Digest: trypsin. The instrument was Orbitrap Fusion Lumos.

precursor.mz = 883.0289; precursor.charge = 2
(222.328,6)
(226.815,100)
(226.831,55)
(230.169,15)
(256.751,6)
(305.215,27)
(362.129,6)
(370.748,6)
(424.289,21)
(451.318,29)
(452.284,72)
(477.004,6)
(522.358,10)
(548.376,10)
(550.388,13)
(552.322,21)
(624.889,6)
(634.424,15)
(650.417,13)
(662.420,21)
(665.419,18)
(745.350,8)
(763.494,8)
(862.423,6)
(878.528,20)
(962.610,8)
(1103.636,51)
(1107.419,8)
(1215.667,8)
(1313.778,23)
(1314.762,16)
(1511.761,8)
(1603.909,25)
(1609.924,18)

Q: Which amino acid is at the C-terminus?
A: Lysine (K)

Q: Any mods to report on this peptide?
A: Yes, the peptide is modified: a TMTpro tag on the N-terminus and a TMTpro tag on K11.

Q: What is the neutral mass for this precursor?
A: It comes to 1764.043 Da, via (m/z − 1.00728) × 2.

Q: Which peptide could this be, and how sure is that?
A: [TMTpro]-FPLPQGGVDVK[TMTpro]
Confidence: near certain
Close rivals: none close

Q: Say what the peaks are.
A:
- 305.215: tag ion
- 424.289: a1+
- 451.318: y1+
- 452.284: b1+
- 550.388: y2+
- 552.322: y8++
- 634.424: a3+
- 662.420: b3+
- 665.419: y3+
- 878.528: y6+
- 1103.636: y8+
- 1215.667: b9+
- 1313.778: y10+

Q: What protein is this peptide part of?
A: Hypothetical abductin-like protein (Bd2372, Q6MKL6), residues 353 to 363.

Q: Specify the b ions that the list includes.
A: b1, b3 and b9.

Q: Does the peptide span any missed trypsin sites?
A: No missed cleavages.